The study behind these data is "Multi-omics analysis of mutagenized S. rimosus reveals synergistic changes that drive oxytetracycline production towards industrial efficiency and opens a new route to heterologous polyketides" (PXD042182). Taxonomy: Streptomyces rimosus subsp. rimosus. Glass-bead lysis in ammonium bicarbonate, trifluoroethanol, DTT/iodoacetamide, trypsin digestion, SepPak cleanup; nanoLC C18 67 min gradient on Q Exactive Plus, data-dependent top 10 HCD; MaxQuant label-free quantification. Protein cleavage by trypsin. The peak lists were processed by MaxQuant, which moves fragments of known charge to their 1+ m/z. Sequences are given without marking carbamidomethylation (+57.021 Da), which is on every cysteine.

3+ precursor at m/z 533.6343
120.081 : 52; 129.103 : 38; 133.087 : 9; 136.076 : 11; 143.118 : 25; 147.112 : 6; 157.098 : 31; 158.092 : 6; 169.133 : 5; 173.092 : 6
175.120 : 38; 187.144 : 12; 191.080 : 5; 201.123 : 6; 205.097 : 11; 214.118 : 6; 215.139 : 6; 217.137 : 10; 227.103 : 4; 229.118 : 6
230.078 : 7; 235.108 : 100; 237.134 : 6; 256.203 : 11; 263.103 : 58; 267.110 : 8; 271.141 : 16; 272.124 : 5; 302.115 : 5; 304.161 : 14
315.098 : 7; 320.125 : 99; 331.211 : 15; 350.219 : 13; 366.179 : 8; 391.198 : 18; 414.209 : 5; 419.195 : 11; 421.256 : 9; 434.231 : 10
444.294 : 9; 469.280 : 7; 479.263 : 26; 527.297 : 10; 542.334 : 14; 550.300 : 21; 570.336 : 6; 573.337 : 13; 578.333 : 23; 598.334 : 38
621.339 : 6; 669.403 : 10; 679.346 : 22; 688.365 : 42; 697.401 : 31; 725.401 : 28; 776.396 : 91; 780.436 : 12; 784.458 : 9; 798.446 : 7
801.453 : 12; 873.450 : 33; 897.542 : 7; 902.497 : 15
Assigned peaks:
175.120  y1
331.211  y3
444.294  y4
573.337  y5
688.365  y6
801.453  y7
902.497  y8
414.209  b3
527.297  b4
598.334  b5
697.401  b6
798.446  b7
158.092  y1-NH3
780.436  b7-H2O
570.336  a5
669.403  a6
Potential peptides:
#1 RQELAVTLDEIGVR	99%
PTMs: none; Formula: C68H119N21O23; Calculated monoisotopic mass: 1597.8788 Da; Error: +1.4 ppm; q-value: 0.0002; Organism: Streptomyces rimosus; Measured neutral mass: 1597.881 Da; Order not fixed by the main ion series: R1-E3, G12-V13